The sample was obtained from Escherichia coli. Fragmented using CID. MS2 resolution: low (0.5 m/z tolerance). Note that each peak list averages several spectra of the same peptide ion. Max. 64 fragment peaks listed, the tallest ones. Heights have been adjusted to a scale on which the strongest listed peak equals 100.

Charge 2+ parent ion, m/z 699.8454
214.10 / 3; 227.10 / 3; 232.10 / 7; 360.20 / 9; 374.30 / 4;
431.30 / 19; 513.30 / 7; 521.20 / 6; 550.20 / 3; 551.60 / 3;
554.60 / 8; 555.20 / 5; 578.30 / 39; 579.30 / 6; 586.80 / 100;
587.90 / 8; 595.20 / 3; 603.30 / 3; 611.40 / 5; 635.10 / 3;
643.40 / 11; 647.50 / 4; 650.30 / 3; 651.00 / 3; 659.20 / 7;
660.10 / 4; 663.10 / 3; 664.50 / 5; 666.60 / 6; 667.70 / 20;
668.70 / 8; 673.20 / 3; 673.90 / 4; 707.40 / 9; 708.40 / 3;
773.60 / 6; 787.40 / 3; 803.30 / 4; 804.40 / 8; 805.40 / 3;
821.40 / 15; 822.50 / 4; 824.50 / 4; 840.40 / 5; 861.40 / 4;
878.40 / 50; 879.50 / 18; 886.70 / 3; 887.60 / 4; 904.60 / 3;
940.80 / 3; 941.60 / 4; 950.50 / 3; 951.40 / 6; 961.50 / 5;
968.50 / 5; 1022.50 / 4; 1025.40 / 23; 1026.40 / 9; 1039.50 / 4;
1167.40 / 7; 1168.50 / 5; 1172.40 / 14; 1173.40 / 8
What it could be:
#1 LLFM(+15.99)GNEFAQGR | 99%
Modifications: oxidation on M4; Monoisotopic mass: 1397.6762 Da; Matched intensity: 68%; Bond coverage: 8 of 11; From protein: 1,4-alpha-glucan branching enzyme GlgB (glgB, P07762); Position in protein: 565-576; Residues the ladder does not order: G5-N6, E7-F8, G11-R12
Marked peaks:
214.10: y2-H2O
227.10: b2
232.10: y2
360.20: y3
374.30: b3
431.30: y4
513.30: y9++
521.20: b4
578.30: y5 or b5
586.80: y10++
643.40: y11++
707.40: y6
708.40: y6 iso1
804.40: b7-NH3 or y7-NH3
821.40: y7 or b7
861.40: y8-NH3
878.40: y8
879.50: y8 iso1
950.50: b8-H2O
951.40: b8-NH3
968.50: b8
1022.50: b9-NH3
1025.40: y9
1026.40: y9 iso1
1039.50: b9
1172.40: y10
1173.40: y10 iso1